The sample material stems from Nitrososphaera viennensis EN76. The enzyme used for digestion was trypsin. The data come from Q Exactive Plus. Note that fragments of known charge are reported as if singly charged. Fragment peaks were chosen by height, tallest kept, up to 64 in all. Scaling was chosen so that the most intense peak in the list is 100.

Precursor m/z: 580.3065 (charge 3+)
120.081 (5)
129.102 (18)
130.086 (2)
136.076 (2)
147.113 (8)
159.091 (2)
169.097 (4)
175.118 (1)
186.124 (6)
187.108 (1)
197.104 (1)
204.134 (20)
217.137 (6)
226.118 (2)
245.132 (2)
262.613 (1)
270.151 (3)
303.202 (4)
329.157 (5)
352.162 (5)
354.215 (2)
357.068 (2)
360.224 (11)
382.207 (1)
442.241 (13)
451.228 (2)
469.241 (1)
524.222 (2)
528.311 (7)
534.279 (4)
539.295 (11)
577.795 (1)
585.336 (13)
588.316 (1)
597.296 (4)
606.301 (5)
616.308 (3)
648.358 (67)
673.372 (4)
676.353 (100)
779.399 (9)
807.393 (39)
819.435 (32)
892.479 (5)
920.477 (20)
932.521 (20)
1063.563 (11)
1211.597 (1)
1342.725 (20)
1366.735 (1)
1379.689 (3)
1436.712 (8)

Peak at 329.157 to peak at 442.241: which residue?
The gap amounts to 113.084; the matching residue is leucine or isoleucine (L/I) at residue mass 113.084.

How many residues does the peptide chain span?
Its length is 17 residues.

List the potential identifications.
* GRDLPHMLFSGPAGVGK, 99%

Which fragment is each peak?
mz,ion
120.08,immonium F
129.10,y1-H2O
130.09,y1-NH3
147.11,y1
169.10,internal PA
186.12,y2-H2O
187.11,y2-NH3
197.10,b2-NH3
204.13,y2
217.14,internal ML-CO
226.12,internal GPA
245.13,internal ML
270.15,b5 2+
303.20,y3
329.16,b3
360.22,y4
382.21,internal PAGVG
442.24,b4
528.31,y6
534.28,b9 2+
539.30,b5
577.80,b10 2+
585.34,y7
597.30,b11-H2O 2+
606.30,b11 2+
648.36,a6
676.35,b6
779.40,a7
807.39,b7
819.44,y9
892.48,a8
920.48,b8
932.52,y10
1063.56,y11
1211.60,b11
1379.69,b13
1436.71,b14

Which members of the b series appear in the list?
b3, b4, b5, b6, b7, b8, b9, b10, b11, b13 and b14.